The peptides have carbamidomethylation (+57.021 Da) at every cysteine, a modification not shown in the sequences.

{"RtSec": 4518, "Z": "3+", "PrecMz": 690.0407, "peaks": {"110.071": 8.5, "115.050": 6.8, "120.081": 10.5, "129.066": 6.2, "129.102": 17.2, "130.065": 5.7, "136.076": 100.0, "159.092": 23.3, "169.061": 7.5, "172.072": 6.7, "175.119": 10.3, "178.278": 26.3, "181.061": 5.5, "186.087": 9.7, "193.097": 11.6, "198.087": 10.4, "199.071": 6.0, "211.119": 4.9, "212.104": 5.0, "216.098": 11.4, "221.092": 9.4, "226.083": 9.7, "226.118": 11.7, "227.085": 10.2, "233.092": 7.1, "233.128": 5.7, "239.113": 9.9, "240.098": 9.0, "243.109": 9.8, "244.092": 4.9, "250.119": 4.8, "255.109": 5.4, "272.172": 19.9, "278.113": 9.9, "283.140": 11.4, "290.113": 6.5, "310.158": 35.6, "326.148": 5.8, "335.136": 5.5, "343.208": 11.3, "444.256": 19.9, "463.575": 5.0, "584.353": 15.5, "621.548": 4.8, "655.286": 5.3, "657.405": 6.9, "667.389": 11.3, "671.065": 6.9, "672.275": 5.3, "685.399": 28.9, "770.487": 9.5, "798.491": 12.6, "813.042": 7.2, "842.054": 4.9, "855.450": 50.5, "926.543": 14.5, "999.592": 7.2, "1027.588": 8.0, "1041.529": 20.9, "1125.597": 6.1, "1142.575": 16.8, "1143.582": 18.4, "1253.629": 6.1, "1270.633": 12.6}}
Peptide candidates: {"RVTLNTLQTWGK(+226.08)TAPR": "90%"}
Elemental formula: C91H150N28O25S; Calculated monoisotopic mass: 2067.1048 Da; Matched intensity: 41%; Cleavages seen: 10 of 15; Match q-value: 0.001; Species: Mus musculus; Order not fixed by the main ion series: R1-N5, G11-K12
Identified fragments: y(1) 175.119, y(2) 272.172, y(3) 343.208, y(4) 444.256, y(6) 855.450, y(7) 1041.529, y(8) 1142.575, y(9) 1270.633, b(5) 584.353, b(6) 685.399, b(7) 798.491, b(8) 926.543, b(9) 1027.588, b(2)-NH3²⁺ 120.081, b(6)-H2O 667.389, a(6) 657.405, a(7) 770.487, a(9) 999.592, imm. W 159.092, y(8) M+1 1143.582

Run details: The material is from Mus musculus. Cleavage enzyme: trypsin. For these measurements the instrument was LTQ Orbitrap and fragmentation was done by HCD.